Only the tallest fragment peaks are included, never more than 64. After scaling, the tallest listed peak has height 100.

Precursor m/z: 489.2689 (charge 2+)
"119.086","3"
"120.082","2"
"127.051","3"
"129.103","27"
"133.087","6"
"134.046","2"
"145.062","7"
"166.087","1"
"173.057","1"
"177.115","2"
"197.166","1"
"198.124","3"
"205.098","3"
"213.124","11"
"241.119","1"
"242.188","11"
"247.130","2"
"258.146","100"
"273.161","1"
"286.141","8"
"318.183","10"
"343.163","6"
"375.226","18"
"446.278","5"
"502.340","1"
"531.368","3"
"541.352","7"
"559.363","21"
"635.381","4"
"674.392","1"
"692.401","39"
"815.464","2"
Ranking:
1) [Carbamidomethyl]-DIGFIKLD	80%
2) D[Carbamidomethyl]IGFIKLD	10%
Same sequence; the site is what is uncertain.
From protein: Small ribosomal subunit protein uS14 (RPS29, P62273)
Location: 49-56
Protein's organism: Homo sapiens
Fragment assignments, assuming the first: 258.146 = a2, 692.401 = y6, 375.226 = y3, 242.188 = internal IK, 318.183 = internal IGF, 286.141 = b2, 145.062 = a1, 343.163 = b3, 446.278 = internal GFIK, 635.381 = y5, 205.098 = internal GF, 247.130 = y2, 120.082 = imm. F, 134.046 = y1, 502.340 = internal FIKL, 173.057 = b1, 674.392 = y6-18

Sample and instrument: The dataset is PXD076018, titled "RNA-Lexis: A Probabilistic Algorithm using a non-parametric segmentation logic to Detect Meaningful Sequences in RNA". This one is from Homo sapiens. The protein sample was treated with trypsin for digestion. The instrument was Orbitrap Exploris 480. Fragment m/z values are singly charged equivalents where a charge could be assigned, and as recorded otherwise.